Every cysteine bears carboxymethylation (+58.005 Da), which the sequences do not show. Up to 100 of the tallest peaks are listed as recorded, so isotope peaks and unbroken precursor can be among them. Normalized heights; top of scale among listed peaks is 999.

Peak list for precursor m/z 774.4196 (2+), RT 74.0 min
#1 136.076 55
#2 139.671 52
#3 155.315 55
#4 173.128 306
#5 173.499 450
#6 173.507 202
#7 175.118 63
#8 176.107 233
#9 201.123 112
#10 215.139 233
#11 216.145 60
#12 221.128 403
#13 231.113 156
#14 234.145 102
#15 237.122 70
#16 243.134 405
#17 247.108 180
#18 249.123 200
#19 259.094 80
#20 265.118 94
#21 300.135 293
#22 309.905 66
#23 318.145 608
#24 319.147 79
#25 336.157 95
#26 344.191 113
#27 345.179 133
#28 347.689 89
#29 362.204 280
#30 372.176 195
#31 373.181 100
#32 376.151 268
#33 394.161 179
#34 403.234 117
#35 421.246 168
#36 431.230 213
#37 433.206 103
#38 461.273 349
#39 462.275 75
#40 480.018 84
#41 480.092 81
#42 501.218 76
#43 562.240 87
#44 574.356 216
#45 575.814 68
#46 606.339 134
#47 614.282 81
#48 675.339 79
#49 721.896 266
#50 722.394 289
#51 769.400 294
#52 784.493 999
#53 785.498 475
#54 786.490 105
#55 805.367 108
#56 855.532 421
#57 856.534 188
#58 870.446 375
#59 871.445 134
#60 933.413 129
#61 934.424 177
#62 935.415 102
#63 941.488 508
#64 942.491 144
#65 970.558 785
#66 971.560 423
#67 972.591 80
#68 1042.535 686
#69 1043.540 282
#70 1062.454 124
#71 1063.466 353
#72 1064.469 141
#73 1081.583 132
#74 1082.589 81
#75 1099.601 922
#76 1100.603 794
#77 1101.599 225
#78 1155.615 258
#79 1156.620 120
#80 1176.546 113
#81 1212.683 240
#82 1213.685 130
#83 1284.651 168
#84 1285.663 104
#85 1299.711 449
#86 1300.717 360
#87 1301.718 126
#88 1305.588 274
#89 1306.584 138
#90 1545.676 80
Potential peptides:
  FTSIEDAPIIVQSK: near certain, 99%
Formula: C70H114N16O23
Precursor mass error: +0.2 ppm
Bond coverage: 10 of 13
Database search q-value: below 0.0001
Ions assigned:
173.128,internal-SI-CO
201.123,internal-SI
215.139,internal-IE-CO
221.128,a_2
231.113,b_2-H2O
234.145,y_2
243.134,internal-IE
249.123,b_2
318.145,b_3-H2O
319.147,b_3-H2O M+1
336.157,b_3
344.191,y_3-H2O
345.179,y_3-NH3
362.204,y_3
431.230,b_4-H2O
461.273,y_4
462.275,y_4 M+1
574.356,y_5
784.493,y_7
785.498,y_7 M+1
855.532,y_8
856.534,y_8 M+1
970.558,y_9
971.560,y_9 M+1
1081.583,y_10-H2O
1082.589,y_10-H2O M+1
1099.601,y_10
1100.603,y_10 M+1
1101.599,y_10 M+2
1212.683,y_11
1213.685,y_11 M+1
1299.711,y_12
1300.717,y_12 M+1
1301.718,y_12 M+2

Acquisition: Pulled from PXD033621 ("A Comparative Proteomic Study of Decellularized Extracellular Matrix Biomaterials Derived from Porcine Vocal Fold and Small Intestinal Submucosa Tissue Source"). Species sampled: Sus scrofa. Sample conditions: material: vocal fold; treatment: native (not decellularized). The protease here was trypsin. Note that the instrument was Orbitrap Fusion.